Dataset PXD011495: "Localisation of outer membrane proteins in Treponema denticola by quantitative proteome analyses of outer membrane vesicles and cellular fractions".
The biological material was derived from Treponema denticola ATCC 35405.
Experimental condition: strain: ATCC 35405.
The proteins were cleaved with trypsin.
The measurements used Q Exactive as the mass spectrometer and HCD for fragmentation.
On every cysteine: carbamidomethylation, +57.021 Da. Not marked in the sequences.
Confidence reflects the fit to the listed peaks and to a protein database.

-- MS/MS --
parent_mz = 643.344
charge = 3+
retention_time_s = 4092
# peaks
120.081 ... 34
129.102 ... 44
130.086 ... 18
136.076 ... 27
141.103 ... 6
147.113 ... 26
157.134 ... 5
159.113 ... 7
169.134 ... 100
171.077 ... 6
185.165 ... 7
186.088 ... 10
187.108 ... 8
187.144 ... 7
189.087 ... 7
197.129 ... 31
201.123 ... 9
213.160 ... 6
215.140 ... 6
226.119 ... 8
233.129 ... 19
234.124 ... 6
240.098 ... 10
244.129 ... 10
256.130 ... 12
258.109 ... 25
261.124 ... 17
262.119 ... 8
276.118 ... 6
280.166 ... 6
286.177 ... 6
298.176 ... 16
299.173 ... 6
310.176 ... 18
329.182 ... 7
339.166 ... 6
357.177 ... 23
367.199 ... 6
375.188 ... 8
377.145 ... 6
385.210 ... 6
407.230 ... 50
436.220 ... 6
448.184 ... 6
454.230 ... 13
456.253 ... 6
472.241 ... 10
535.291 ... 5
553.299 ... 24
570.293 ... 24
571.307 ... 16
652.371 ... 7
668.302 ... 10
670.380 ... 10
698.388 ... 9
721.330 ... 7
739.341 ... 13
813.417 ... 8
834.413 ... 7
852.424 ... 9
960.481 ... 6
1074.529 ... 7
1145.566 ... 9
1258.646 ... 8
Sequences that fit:
  PVTSSVVLANFDKYPYK [near certain, 99%]
Chemical formula: C91H138N20O26 | Matched intensity: 82% | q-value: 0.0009 | Source protein: Lipoprotein, putative (TDE_1072, Q73NT0) | Residues: 735-751 | Protein's organism: Treponema denticola | Peptide ends: one end was not made by the enzyme
Matched peaks: 147.113 (y1); 310.176 (y2); 407.230 (y3); 570.293 (y4); 698.388 (y5); 813.417 (y6); 960.481 (y7); 1074.529 (y8); 1145.566 (y9); 1258.646 (y10); 197.129 (b2); 298.176 (b3); 385.210 (b4); 472.241 (b5); 571.307 (b6); 670.380 (b7); 129.102 (y1-H2O); 130.086 (y1-NH3); 280.166 (b3-H2O); 367.199 (b4-H2O); 454.230 (b5-H2O); 553.299 (b6-H2O); 652.371 (b7-H2O); 169.134 (a2); 159.113 (internal SV-CO); 171.077 (internal TS-H2O); 185.165 (internal VL-CO); 186.088 (internal AN); 187.108 (internal SV); 189.087 (internal TS); 201.123 (internal VT); 213.160 (internal VL); 233.129 (internal YP-CO); 234.124 (internal NF-CO); 244.129 (internal DK); 258.109 (internal TSS-H2O); 261.124 (internal YP); 262.119 (internal NF); 276.118 (internal TSS); 286.177 (internal SVV); 299.173 (internal LAN); 375.188 (internal VTSS); 377.145 (internal NFD); 448.184 (internal ANFD); 120.081 (imm F); 136.076 (imm Y)